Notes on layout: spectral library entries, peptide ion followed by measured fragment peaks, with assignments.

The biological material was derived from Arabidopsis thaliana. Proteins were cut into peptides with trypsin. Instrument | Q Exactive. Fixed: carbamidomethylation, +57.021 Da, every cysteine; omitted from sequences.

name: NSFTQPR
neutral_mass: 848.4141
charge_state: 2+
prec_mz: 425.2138
mz_values: [60.045,70.030,70.066,72.081,74.061,84.045,84.082,86.097,87.056,88.040,101.071,102.055,104.053,112.088,115.050,120.081,129.066,129.102,130.066,130.086,136.076,143.118,147.112,154.050,157.061,171.076,174.088,175.119,189.087,202.082,207.113,217.081,255.144,272.171,322.187,400.231,501.280,566.265,636.310,648.345]
intensity_values: [0.34,0.10,0.77,0.33,0.29,0.11,0.51,1.00,0.55,0.40,0.26,0.19,0.12,0.07,0.11,0.63,0.11,0.52,0.11,0.07,0.11,0.44,0.18,0.13,0.23,0.19,0.37,0.59,0.44,0.16,0.18,0.18,0.36,0.51,0.76,0.19,0.72,0.11,0.25,0.36]
ann: ["imm. S",null,"imm. P",null,"imm. T","imm. Q-NH3",null,null,"a1+",null,"imm. Q",null,null,"imm. R-NH3",null,"imm. F",null,null,null,null,null,null,null,null,null,null,"a2+","y1+",null,"b2+",null,null,"y2-NH3+","y2+",null,"y3+","y4+",null,null,"y5+"]
Probability correct: 0.99

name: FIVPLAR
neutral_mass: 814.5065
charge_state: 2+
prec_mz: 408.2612
mz_values: [70.066,72.082,84.045,84.082,86.097,87.056,110.072,112.088,120.081,129.103,130.087,136.076,147.113,158.093,159.092,169.134,175.119,183.150,185.165,197.130,211.144,217.136,228.650,229.128,233.165,235.109,246.156,261.160,310.214,359.235,439.268,450.286,456.293,555.363,668.452]
intensity_values: [0.20,0.27,0.01,0.09,1.00,0.02,0.02,0.01,0.79,0.05,0.03,0.06,0.04,0.02,0.01,0.09,0.21,0.08,0.01,0.02,0.09,0.03,0.09,0.01,0.59,0.01,0.02,0.21,0.03,0.01,0.04,0.01,0.48,0.29,0.02]
ann: ["imm. P","imm. V",null,null,"imm. L/I",null,null,"imm. R-NH3","imm. F",null,null,null,null,"y1-NH3+",null,"internal-VP-CO","y1+","internal-PL-CO",null,"internal-VP","internal-PL",null,"y4++","y2-NH3+","a2+",null,"y2+","b2+","internal-IVP",null,"b4-H2O+",null,"y4+","y5+","y6+"]
Probability correct: 0.99